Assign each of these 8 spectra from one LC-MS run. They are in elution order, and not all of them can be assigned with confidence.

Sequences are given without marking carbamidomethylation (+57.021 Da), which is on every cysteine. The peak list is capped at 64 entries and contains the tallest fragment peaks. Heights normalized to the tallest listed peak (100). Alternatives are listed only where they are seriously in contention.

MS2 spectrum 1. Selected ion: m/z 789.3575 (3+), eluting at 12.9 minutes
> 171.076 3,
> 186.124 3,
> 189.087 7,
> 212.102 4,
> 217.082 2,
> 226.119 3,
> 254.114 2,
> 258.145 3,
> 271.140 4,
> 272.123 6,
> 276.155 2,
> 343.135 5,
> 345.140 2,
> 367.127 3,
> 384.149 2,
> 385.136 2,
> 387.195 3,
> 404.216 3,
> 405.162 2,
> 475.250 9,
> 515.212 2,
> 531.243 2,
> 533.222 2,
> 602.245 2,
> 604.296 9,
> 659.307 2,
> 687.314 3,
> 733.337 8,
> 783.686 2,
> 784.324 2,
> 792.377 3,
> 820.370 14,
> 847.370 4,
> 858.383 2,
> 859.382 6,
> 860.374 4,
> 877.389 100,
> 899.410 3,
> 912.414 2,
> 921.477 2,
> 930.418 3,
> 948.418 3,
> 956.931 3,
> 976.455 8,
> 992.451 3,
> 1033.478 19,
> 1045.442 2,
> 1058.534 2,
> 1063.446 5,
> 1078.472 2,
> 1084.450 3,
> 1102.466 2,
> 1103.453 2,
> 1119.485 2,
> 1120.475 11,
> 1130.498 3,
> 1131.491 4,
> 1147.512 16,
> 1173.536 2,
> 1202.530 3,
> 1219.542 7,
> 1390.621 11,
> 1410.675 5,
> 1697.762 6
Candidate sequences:
  STTDQGKETN[Deamidated]GVNGVGSEEAQEK (0.99)
Ion assignments:
171.08 → b2-H2O
186.12 → int. GK
189.09 → b2
217.08 → int. TD
258.15 → y2-H2O
271.14 → int. GVN
272.12 → b3-H2O
276.16 → y2
345.14 → int. TDQ
387.20 → y3-NH3
404.22 → y3
405.16 → b4
475.25 → y4
515.21 → b5-H2O
533.22 → b5
604.30 → y5
733.34 → y6
783.69 → parent-NH3+++
820.37 → y7
847.37 → b8
859.38 → y8-H2O
860.37 → y8-NH3
877.39 → y8
930.42 → b9-H2O
948.42 → b9
976.46 → y9
1033.48 → y10
1045.44 → b10-H2O
1063.45 → b10
1102.47 → b11-H2O
1103.45 → b11-NH3
1120.48 → b11
1130.50 → y11-NH3
1131.49 → y22-NH3++
1147.51 → y11
1202.53 → b12-NH3
1219.54 → b12
1390.62 → b14

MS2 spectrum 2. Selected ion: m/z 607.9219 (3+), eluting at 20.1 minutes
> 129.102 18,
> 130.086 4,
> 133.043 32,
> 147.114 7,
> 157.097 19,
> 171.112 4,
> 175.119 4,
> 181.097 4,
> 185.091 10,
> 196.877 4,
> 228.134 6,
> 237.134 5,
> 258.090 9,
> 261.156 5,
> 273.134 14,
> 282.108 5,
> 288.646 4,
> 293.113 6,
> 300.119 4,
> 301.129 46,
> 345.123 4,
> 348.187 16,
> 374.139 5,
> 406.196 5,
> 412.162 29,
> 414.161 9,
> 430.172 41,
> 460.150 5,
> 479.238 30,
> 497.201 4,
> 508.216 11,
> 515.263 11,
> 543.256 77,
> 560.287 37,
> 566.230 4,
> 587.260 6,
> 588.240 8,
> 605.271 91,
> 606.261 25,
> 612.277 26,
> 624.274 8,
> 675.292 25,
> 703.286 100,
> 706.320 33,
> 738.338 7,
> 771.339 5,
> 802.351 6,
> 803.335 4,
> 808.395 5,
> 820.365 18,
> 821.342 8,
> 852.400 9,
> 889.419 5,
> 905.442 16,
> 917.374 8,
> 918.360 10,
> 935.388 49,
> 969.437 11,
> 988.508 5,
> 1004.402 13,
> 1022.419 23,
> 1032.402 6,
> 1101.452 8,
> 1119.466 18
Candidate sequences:
  HYELCPSN[Deamidated]NTPCSNK (0.90)
  HYELCPSNN[Deamidated]TPCSNK (0.05)
Localization is not certain.
Ion assignments, taking the likeliest candidate:
129.10 → y1-H2O
130.09 → y1-NH3
133.04 → Imm-C(cam)
147.11 → y1
157.10 → int. PS-CO
185.09 → int. PS
258.09 → int. CP
261.16 → y2
273.13 → a2
282.11 → int. PSN[Deamidated]-H2O
293.11 → int. YE
300.12 → int. PSN[Deamidated]
301.13 → b2
345.12 → int. CPS
348.19 → y3
406.20 → int. YEL
412.16 → b3-H2O
414.16 → int. PSN[Deamidated]N
430.17 → b3
460.15 → int. CPSN[Deamidated]
508.22 → y4
515.26 → a4
543.26 → b4
566.23 → int. YELC
587.26 → y5-H2O
588.24 → y5-NH3
605.27 → y5
675.29 → a5
703.29 → b5
706.32 → y6
802.35 → y7-H2O
803.34 → y7-NH3
820.37 → y7
917.37 → y8-H2O
918.36 → y8-NH3
935.39 → y8
1004.40 → y9-H2O
1022.42 → y9
1101.45 → y10-H2O
1119.47 → y10

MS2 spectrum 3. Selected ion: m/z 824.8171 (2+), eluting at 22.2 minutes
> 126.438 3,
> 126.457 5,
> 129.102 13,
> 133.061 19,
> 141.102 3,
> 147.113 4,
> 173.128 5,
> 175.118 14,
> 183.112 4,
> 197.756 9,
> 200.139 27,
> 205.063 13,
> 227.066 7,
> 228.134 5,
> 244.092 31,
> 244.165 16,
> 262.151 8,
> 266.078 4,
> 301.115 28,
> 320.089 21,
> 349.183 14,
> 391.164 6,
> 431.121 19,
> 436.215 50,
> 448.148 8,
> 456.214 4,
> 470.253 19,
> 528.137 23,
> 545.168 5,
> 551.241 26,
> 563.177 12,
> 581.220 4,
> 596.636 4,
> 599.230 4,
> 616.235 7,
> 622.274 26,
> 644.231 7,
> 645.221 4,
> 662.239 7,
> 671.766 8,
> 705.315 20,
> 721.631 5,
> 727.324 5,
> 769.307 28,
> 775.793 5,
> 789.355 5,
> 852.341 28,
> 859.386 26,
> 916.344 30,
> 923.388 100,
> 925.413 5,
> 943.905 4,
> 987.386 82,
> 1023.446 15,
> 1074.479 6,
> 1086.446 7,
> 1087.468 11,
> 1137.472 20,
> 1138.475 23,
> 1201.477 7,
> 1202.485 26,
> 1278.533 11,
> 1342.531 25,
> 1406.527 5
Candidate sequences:
  DQGM[Oxidation]DVAMM[Dioxidation]ADSSSR (0.45)
  DQGM[Oxidation]DVAM[Dioxidation]MADSSSR (0.45)
Localization is not certain.
Ion assignments, taking the likeliest candidate:
175.12 → y1
227.07 → b2-NH3
244.09 → b2
262.15 → y2
301.12 → b3
320.09 → int. GM[Oxidation]D
349.18 → y3
431.12 → b4-NH3
436.22 → y4
448.15 → b4
545.17 → b5-H2O
551.24 → y5
563.18 → b5
622.27 → y6
644.23 → b6-H2O
645.22 → b6-NH3
662.24 → b6
916.34 → y8
987.39 → y9
1086.45 → y10
1201.48 → y11

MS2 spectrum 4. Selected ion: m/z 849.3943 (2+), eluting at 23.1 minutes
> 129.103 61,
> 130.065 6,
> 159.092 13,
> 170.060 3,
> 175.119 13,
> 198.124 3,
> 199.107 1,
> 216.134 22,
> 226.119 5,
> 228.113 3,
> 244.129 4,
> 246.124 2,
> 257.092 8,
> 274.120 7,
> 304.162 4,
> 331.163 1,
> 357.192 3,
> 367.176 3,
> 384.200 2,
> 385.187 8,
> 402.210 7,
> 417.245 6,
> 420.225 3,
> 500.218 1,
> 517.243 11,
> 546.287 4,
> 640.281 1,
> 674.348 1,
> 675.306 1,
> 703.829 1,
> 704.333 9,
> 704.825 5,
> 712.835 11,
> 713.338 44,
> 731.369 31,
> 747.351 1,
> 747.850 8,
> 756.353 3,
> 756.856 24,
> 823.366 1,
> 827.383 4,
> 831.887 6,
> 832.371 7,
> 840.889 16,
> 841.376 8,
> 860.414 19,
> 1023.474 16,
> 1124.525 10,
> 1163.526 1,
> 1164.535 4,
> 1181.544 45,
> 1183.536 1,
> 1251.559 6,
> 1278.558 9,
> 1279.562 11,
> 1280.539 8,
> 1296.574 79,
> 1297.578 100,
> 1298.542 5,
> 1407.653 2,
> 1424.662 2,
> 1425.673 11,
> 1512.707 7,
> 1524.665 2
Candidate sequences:
  WSKN[Deamidated]GTYEGQELER (0.99)
Ion assignments:
159.09 → Imm-W
175.12 → y1
198.12 → int. SK-H2O
216.13 → int. SK
244.13 → int. KN[Deamidated]
246.12 → a2
274.12 → b2
304.16 → y2
331.16 → int. SKN[Deamidated]
384.20 → b3-H2O
385.19 → b3-NH3
402.21 → b3
417.25 → y3
500.22 → b4-NH3
517.24 → b4
546.29 → y4
640.28 → y11-NH3++
674.35 → y5
675.31 → b6
703.83 → y12-H2O++
704.33 → y12-NH3++
712.84 → y12++
731.37 → y6
747.35 → y13-H2O++
756.35 → y13++
840.89 → parent-NH3++
860.41 → y7
1023.47 → y8
1124.53 → y9
1163.53 → y10-H2O
1181.54 → y10
1278.56 → y11-H2O
1279.56 → y11-H2O 13C
1296.57 → y11
1297.58 → y11 13C
1407.65 → y12-NH3
1424.66 → y12

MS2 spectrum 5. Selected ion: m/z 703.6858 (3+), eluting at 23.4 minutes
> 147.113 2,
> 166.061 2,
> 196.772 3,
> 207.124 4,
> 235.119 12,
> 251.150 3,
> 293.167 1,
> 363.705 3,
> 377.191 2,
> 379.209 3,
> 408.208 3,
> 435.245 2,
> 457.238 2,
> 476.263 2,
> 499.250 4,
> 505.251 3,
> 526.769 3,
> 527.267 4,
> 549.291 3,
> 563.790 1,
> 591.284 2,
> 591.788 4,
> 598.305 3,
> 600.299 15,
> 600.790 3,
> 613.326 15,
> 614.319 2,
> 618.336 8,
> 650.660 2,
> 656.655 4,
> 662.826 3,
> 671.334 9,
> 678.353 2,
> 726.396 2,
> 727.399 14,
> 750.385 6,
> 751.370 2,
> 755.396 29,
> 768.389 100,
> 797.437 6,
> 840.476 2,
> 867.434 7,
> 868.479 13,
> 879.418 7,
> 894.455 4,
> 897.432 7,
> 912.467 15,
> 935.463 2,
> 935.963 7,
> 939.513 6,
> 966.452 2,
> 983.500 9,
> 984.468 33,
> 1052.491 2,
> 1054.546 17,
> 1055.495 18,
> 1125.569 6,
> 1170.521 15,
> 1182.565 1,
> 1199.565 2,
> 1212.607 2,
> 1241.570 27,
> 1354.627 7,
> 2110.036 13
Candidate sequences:
  AAPHGAIHLADASEPATD[Dehydrated]GPTK (0.70)
  AAPHGAIHLADASEPATDGPT[Dehydrated]K (0.15)
Localization is not certain.
Ion assignments, taking the likeliest candidate:
147.11 → y1
207.12 → int. PH-CO
235.12 → int. PH
251.15 → int. IH
377.19 → b4
379.21 → int. HGAI
476.26 → int. PHGAI
499.25 → y5
505.25 → b6
600.30 → y6
618.34 → b7
671.33 → y7
727.40 → a8
750.39 → y8-H2O
751.37 → y8-NH3
755.40 → b8
768.39 → y8
868.48 → b9
879.42 → y9-H2O
897.43 → y9
935.46 → y19++
939.51 → b10
966.45 → y10-H2O
984.47 → y10
1054.55 → b11
1055.50 → y11
1125.57 → b12
1170.52 → y12
1212.61 → b13
1241.57 → y13
1354.63 → y14

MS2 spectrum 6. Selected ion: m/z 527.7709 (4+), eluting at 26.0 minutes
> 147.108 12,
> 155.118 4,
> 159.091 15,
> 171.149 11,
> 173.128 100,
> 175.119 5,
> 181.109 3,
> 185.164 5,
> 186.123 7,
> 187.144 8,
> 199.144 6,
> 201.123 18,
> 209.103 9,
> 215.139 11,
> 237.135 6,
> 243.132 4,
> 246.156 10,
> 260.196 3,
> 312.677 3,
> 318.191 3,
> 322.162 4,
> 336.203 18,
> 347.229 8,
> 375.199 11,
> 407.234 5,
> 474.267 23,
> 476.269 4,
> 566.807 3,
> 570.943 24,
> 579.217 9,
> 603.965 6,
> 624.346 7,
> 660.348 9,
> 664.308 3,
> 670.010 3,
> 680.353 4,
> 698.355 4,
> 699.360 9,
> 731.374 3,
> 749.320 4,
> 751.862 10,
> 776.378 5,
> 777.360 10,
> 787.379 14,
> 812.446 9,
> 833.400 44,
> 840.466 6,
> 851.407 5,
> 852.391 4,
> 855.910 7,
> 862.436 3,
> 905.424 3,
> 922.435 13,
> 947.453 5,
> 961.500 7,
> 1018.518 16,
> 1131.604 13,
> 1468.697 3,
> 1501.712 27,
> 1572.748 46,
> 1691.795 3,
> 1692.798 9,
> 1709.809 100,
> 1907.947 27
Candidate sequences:
  TVVVHAGTD[Dehydrated]DLGKGGNEESLK (0.45)
  TVVVHAGTDD[Dehydrated]LGKGGNEESLK (0.35)
  TVVVHAGT[Dehydrated]DDLGKGGNEESLK (0.05)
Localization is not certain.
Ion assignments, taking the likeliest candidate:
171.15 → int. VV-CO
173.13 → a2
181.11 → int. HA-CO
186.12 → int. GK
199.14 → int. VV
201.12 → b2
209.10 → int. HA
237.14 → int. VH
260.20 → y2
336.20 → int. VVH
347.23 → y3
476.27 → y4
776.38 → y7
833.40 → y8
862.44 → b9
961.50 → y9
1018.52 → y10
1131.60 → y11
1501.71 → y15
1572.75 → y16
1691.80 → y17-H2O
1709.81 → y17
1907.95 → y19

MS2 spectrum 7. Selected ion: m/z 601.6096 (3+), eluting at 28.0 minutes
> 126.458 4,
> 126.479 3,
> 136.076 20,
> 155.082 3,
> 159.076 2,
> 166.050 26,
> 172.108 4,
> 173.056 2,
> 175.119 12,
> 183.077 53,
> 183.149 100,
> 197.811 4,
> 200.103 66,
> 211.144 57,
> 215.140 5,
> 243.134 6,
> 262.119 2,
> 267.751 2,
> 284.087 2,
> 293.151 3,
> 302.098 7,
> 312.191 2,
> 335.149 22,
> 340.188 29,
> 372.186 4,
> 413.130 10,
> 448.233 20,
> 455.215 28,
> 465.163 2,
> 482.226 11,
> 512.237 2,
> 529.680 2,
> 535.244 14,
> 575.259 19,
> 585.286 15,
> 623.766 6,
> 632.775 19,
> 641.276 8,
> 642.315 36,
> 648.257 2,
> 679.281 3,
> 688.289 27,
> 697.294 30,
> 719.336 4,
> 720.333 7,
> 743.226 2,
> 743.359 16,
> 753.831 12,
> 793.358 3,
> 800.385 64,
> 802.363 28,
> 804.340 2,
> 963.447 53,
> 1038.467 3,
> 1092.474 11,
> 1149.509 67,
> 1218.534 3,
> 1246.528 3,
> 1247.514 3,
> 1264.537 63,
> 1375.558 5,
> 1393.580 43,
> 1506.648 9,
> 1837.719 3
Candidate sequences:
  AQPLEN[Deamidated]GEYGTGHLCR (0.99)
Ion assignments:
136.08 → Imm-Y
159.08 → int. GT
172.11 → a2
173.06 → int. N[Deamidated]G
175.12 → y1
183.08 → b2-NH3
183.15 → int. PL-CO
200.10 → b2
211.14 → int. PL
215.14 → int. LE-CO
243.13 → int. LE
284.09 → int. EN[Deamidated]G-H2O
293.15 → y4++
302.10 → int. EN[Deamidated]G
335.15 → y2
340.19 → int. PLE
372.19 → y6++
448.23 → y3
455.22 → int. PLEN[Deamidated]
465.16 → int. N[Deamidated]GEY
482.23 → y8++
512.24 → int. PLEN[Deamidated]G
535.24 → y14+++
575.26 → y10++
585.29 → y4
623.77 → y11-H2O++
632.78 → y11++
641.28 → int. PLEN[Deamidated]GE
642.32 → y5
688.29 → y12-H2O++
697.29 → y12++
743.36 → y6
753.83 → y13++
793.36 → y14-H2O++
800.39 → y7
802.36 → y14++
963.45 → y8
1149.51 → y10
1218.53 → b12
1246.53 → y11-H2O
1247.51 → y11-NH3
1264.54 → y11
1375.56 → y12-H2O
1393.58 → y12
1506.65 → y13

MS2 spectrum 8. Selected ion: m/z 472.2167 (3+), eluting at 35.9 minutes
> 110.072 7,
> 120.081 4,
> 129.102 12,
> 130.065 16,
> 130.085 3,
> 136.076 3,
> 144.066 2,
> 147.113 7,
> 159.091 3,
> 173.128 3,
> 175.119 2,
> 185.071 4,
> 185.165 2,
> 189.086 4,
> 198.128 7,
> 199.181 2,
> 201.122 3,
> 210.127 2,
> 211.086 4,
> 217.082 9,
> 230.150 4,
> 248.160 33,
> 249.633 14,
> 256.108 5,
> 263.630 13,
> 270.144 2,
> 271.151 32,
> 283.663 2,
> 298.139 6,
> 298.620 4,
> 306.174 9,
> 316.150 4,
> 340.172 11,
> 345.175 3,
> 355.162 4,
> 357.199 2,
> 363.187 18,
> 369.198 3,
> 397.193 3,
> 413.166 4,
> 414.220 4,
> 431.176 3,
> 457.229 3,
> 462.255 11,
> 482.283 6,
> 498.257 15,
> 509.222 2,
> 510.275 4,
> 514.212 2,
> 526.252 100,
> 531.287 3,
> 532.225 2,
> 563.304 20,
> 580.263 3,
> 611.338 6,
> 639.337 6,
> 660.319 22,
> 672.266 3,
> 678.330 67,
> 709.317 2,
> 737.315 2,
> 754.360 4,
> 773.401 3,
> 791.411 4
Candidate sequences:
  RNS[Phospho]WIDTVDTK (0.99)
Ion assignments:
129.10 → y1-H2O
130.09 → y1-NH3
147.11 → y1
159.09 → Imm-W
173.13 → int. TV-CO
189.09 → int. DT-CO
201.12 → int. TV
217.08 → int. DT
230.15 → y2-H2O
248.16 → y2
263.63 → b4-H3PO4++
271.15 → b2
298.14 → int. DTV-H2O
316.15 → int. DTV
340.17 → b3-H3PO4
345.18 → y3-H2O
363.19 → y3
431.18 → int. DTVD
462.26 → y4
526.25 → b4-H3PO4
563.30 → y5
639.34 → b5-H3PO4
660.32 → y6-H2O
678.33 → y6
709.32 → a5
737.32 → b5
754.36 → b6-H3PO4
773.40 → y7-H2O
791.41 → y7

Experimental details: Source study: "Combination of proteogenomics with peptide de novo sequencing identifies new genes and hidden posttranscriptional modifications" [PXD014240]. The sample derives from Sordaria macrospora. Conditions of this sample: strain: R19027 (wild type); genotype: wild type; genome: PRJNA391581; material: mycelium; time: 7 days; medium: BMM liquid medium; method: trypsin digestion, pH 8. Proteolysis was carried out with trypsin.